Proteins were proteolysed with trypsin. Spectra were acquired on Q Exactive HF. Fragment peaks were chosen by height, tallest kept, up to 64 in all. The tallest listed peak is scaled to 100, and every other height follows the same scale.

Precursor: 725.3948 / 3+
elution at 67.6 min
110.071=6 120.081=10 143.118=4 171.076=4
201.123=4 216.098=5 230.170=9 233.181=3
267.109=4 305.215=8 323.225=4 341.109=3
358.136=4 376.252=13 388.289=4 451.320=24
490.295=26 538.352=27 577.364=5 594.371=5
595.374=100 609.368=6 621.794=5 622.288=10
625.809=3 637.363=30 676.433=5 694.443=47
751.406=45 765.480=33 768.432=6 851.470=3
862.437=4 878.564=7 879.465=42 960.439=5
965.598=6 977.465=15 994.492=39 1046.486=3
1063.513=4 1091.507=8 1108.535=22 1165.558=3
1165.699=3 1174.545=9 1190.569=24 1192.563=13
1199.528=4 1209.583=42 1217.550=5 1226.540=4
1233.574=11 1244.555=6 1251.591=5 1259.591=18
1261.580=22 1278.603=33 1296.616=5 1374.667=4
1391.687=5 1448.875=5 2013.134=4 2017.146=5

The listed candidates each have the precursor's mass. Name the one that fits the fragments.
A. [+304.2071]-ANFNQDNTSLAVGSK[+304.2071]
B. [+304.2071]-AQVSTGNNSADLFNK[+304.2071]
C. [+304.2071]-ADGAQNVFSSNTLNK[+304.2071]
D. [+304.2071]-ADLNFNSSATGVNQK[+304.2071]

Answer A: [+304.2071]-ANFNQDNTSLAVGSK[+304.2071]. Matching b and y ions: 16 for A, 2 for B, 2 for C and 2 for D.

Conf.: 99%
Peaks accounted for:
  451.320 y1
  538.352 y2
  595.374 y3
  694.443 y4
  765.480 y5
  878.564 y6
  965.598 y7
  376.252 b1
  490.295 b2
  637.363 b3
  751.406 b4
  879.465 b5
  994.492 b6
  1108.535 b7
  1209.583 b8
  1296.616 b9
  577.364 y3-H2O
  676.433 y4-H2O
  862.437 b5-NH3
  977.465 b6-NH3
  1091.507 b7-NH3
  1192.563 b8-NH3
  1278.603 b9-H2O
  1391.687 b10-H2O
  609.368 a3
  851.470 a5
  201.123 int(SL)
  216.098 int(NT)
  358.136 int(NQD)
  120.081 imm. F
  305.215 tag ion